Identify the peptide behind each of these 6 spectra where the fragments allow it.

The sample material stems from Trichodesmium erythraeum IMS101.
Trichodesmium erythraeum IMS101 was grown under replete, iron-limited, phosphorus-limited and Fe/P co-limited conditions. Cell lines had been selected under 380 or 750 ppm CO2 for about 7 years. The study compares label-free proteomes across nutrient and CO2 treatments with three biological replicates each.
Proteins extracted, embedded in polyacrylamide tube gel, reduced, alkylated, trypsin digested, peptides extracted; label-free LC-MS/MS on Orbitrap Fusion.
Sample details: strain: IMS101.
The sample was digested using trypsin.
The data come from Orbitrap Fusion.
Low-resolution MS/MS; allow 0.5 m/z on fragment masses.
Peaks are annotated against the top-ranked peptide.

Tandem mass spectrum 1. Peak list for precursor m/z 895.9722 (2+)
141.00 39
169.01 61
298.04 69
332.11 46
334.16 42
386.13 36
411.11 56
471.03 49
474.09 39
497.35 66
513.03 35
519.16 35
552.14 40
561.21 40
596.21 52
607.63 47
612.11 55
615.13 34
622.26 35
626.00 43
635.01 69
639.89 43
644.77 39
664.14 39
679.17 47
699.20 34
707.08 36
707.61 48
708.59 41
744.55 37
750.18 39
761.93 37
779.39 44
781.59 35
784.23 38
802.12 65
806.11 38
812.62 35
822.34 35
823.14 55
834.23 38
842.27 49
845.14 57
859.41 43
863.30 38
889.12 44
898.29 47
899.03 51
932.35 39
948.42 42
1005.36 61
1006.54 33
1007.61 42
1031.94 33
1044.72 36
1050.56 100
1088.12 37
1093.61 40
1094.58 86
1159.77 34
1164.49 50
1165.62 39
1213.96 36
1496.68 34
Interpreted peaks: -
Potential peptides: no peptide assigned
Precursor neutral mass: 1789.930 Da

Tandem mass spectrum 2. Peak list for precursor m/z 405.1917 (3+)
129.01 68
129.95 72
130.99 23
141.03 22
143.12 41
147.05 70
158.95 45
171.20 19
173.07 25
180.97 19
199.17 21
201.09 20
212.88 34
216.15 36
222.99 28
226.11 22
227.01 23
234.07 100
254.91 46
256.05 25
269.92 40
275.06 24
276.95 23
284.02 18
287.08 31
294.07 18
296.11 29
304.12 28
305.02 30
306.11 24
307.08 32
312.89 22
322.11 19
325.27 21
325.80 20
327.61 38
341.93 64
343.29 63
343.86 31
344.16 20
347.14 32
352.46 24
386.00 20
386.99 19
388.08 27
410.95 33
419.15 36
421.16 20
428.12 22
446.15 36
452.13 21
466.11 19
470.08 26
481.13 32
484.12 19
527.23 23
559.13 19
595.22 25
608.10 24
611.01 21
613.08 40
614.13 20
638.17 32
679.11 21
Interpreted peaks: -
Potential peptides: not identified
Precursor neutral mass: 1212.553 Da

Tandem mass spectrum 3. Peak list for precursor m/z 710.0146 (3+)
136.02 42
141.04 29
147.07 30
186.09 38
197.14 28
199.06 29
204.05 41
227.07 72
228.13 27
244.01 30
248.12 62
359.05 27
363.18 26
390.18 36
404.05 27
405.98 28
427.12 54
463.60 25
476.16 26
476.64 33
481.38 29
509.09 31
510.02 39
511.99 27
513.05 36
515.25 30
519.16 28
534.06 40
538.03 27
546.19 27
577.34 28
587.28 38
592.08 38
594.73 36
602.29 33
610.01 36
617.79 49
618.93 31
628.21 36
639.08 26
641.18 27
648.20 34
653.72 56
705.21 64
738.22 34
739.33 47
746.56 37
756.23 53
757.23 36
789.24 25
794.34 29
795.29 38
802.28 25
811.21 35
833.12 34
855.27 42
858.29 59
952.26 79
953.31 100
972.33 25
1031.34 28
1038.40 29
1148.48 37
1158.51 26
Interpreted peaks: -
Potential peptides: no confident match
Precursor neutral mass: 2127.022 Da

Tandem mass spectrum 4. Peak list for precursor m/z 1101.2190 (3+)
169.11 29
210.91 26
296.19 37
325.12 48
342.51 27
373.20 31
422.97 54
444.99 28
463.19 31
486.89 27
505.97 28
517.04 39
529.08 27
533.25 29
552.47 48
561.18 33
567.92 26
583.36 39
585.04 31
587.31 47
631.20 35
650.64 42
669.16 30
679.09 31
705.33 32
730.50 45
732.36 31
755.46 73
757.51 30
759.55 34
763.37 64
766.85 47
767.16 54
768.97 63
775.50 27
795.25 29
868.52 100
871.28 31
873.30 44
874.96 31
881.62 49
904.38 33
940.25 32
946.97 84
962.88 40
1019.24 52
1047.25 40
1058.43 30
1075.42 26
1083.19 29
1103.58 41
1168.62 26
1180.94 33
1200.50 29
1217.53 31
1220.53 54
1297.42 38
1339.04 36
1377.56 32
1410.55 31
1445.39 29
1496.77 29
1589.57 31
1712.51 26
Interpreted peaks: b16(2+) 946.97; b6 763.37; y3 373.20; y11 1410.55; b11(2+) 669.16; y4 533.25; b9-18(2+) 567.92; y18(2+) 1075.42
Potential peptides:
#1 FDPQFKPEYSPELLLSYMYIGHLC(cam)VVR, 30%
Precursor neutral mass: 3300.635 Da

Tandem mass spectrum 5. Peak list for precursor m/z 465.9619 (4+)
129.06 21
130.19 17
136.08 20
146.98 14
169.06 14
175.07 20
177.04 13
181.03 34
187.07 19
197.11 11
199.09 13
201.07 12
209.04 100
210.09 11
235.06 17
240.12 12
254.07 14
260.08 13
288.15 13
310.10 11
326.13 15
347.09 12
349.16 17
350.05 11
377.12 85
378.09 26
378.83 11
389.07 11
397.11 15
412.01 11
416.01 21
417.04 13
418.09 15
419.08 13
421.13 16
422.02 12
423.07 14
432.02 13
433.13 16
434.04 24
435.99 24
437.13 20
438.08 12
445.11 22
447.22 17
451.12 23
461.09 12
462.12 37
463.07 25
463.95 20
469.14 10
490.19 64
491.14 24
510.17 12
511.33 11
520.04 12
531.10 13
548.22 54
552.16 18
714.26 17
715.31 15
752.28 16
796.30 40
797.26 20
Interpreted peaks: -
Potential peptides: unknown
Precursor neutral mass: 1859.818 Da

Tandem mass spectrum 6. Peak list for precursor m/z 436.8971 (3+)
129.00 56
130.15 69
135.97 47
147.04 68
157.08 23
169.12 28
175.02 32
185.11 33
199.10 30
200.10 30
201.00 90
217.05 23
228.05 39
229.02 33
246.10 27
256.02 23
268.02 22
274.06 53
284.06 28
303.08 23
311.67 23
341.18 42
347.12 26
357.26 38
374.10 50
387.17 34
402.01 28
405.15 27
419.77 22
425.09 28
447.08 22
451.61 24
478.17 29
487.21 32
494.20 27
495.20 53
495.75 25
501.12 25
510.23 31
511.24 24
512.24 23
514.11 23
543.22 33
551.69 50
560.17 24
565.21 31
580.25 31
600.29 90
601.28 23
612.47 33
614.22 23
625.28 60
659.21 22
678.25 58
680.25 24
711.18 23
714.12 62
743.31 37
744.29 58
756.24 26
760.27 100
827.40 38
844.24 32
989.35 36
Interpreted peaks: -
Potential peptides: no reliable match
Precursor neutral mass: 1307.669 Da